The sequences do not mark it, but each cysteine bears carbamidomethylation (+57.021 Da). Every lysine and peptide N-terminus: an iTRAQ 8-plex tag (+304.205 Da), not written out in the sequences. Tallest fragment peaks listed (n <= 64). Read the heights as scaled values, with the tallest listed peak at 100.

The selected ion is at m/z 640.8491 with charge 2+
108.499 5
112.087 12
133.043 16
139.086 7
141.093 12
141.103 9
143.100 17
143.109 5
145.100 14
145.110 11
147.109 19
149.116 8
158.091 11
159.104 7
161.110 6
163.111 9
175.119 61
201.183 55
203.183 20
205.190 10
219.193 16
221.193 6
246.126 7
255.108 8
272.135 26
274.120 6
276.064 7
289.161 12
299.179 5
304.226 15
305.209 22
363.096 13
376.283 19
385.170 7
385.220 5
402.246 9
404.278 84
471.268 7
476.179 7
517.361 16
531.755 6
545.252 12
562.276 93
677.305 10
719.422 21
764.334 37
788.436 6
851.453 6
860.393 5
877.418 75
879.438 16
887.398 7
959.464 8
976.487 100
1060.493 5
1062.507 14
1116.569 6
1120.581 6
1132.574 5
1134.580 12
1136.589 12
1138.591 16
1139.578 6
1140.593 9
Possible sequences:
1. VLSDCLNR	99%
Modified residues: only the fixed ones; Mass error: -1.9 ppm; Share of listed intensity explained: 51%; Bonds covered: 7 of 7; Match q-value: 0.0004; Protein match: D-fructose 1,6-bisphosphatase class 2/sedoheptulose 1,7-bisphosphatase (MAE_30020, B0JKN5); Protein's organism: Microcystis aeruginosa
Peak labels:
imm. R-NH3: 112.09
imm. C(cam): 133.04
y1-NH3: 158.09
y1: 175.12
int CL-CO: 246.13
y2-NH3: 272.14
int CL: 274.12
int DC: 276.06
y2: 289.16
int SDC: 363.10
a1: 376.28
y3-NH3: 385.22
y3: 402.25
b1: 404.28
int LSDC: 476.18
b2: 517.36
y4-NH3: 545.25
y4: 562.28
y5: 677.31
b4: 719.42
y6: 764.33
y7-NH3: 860.39
y7: 877.42

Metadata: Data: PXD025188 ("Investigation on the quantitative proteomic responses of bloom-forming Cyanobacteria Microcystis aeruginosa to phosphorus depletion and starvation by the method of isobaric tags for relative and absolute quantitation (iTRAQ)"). The biological source of the sample is Microcystis aeruginosa. Sample details: strain: FACHB-905; material: cells; medium: BG-11 with varied phosphorus; time: 7 days; mixed conditions: phosphorus 5.4 mg/L (2 replicates), 0.054 mg/L (3 replicates), 0 mg/L (3 replicates); fraction: SCX fraction 5. The protein sample was treated with trypsin for digestion. Note that the data were acquired on Q Exactive HF with HCD fragmentation.